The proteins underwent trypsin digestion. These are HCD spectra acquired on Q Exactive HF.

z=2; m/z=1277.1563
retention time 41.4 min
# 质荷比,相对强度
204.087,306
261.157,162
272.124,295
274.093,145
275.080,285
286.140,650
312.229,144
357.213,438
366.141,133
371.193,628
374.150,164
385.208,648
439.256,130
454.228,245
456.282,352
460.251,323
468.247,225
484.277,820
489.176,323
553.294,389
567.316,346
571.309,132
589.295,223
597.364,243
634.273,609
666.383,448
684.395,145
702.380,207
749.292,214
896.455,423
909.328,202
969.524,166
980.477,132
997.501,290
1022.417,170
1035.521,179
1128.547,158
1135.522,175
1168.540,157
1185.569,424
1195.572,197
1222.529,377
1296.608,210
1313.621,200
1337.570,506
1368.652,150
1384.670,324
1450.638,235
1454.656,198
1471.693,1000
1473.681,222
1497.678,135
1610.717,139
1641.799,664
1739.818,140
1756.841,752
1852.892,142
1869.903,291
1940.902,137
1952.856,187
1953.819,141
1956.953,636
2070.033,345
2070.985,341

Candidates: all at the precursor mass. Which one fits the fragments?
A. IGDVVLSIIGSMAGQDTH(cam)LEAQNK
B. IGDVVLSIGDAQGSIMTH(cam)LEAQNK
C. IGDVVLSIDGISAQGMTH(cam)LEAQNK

Best fit: C
Match counts for b and y ions: 17 for A, 18 for B and 23 for C.

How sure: 90%
Fragment matches: y13+ 1471.693, b5+ 484.277, y16+ 1756.841, y15+ 1641.799, b3+ 286.140, b4+ 385.208, y18+ 1956.953, int GDVV 371.193, b7-H2O+ 666.383, a4+ 357.213, y10+ 1185.569, y7+ 896.455, a5+ 456.282, y19+ 2070.033, y12+ 1384.670, y4+ 460.251, int GDV 272.124, y17+ 1869.903, y8+ 997.501, b6+ 597.364, y5+ 589.295, y11-NH3+ 1296.608, y6+ 702.380, y11+ 1313.621, y13-NH3+ 1454.656, b23-NH3++ 1195.572, y19++ 1035.521, b10+ 969.524, y2+ 261.157, y9+ 1128.547, y10-NH3+ 1168.540, b7+ 684.395, int VVL 312.229, y17-NH3+ 1852.892, y16-NH3+ 1739.818, y8-NH3+ 980.477